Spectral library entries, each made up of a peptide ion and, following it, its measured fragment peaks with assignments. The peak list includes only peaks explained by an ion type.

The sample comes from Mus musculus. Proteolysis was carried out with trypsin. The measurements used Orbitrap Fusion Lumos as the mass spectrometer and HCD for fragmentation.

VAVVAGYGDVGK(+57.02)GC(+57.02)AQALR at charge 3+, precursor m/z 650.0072
136.076:32 Imm-Y
143.118:41 a2
171.113:100 b2
171.149:24 int(VV-CO)
175.119:24 y1
193.097:17 int(GY-CO)
199.144:14 int(VV)
204.080:9 int(C(+57.02)A-CO)
221.092:11 int(GY)
228.135:9 int(VAG)
232.075:12 int(C(+57.02)A)
270.182:67 b3
336.121:15 int(YGD)
359.241:12 y3
393.143:13 int(GYGD)
480.757:9 y8++
487.296:10 y4
509.270:15 y9++
558.334:12 y5
558.804:22 y10++
616.316:7 y11++
644.828:21 y12++
645.328:24 y12++ iso1
718.367:15 y6
726.369:13 y13++
754.870:21 y14++
775.389:96 y7
790.387:26 y15++
839.922:7 y16++
960.503:23 y8
1017.525:97 y9
1116.593:26 y10
1231.619:11 y11
1288.635:25 y12
1289.646:27 y12 iso1
Probability: 90%

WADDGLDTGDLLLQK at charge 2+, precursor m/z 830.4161
129.102:16 y1-H2O
130.087:9 y1-NH3
147.113:17 y1
159.092:100 Imm-W
230.129:49 a2
257.162:18 y2-H2O
275.172:19 y2
286.142:19 int(DGL)
288.085:13 int(DDG)
387.187:8 int(GLDT)
388.258:37 y3
389.133:12 int(DTGD)
501.340:25 y4
614.426:25 y5
786.472:28 y7
887.517:41 y8
1002.545:59 y9
1115.627:13 y10
1172.648:33 y11
1287.677:18 y12
1402.698:42 y13
1473.738:29 y14
Probability: 99%

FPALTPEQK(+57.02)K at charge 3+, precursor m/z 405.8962
120.080:100 Imm-F
129.102:44 y1-H2O
130.086:15 y1-NH3
147.112:21 y1
217.134:17 a2
245.128:13 b2
282.182:11 int(PAL)
286.173:4 int(ALT)
316.167:9 b3
332.228:11 y2
343.695:13 y5++
355.162:10 int(PEQ)
383.228:12 int(PALT)
442.276:7 y3-H2O
443.261:10 y3-NH3
460.287:8 y3
571.318:9 y4-H2O
589.332:8 y4
686.383:34 y5
787.431:9 y6
Probability: 90%

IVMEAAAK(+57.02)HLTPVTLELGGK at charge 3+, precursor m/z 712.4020
129.102:11 y1-H2O
147.112:9 y1
185.165:100 a2
186.124:14 y2-H2O
204.135:13 y2
213.160:54 b2
233.096:7 int(ME-CO)
261.091:18 int(ME)
261.157:30 y3
298.177:7 int(TPV)
332.129:13 int(MEA)
374.241:30 y4
403.168:8 int(MEAA)
457.271:10 y9++
503.285:15 y5
540.304:9 int(PVTLE)
616.368:10 y6
717.415:27 y7
725.424:14 y13++
760.945:11 y14++
816.484:8 y8
831.982:28 y16++
887.499:10 y17-H2O++
896.504:28 y17++
913.537:72 y9
953.021:7 y18-H2O++
962.026:75 y18++
1008.522:7 b9
1011.549:20 y19++
1014.581:38 y10
1127.664:27 y11
1264.724:41 y12
1449.841:7 y13
Probability: 90%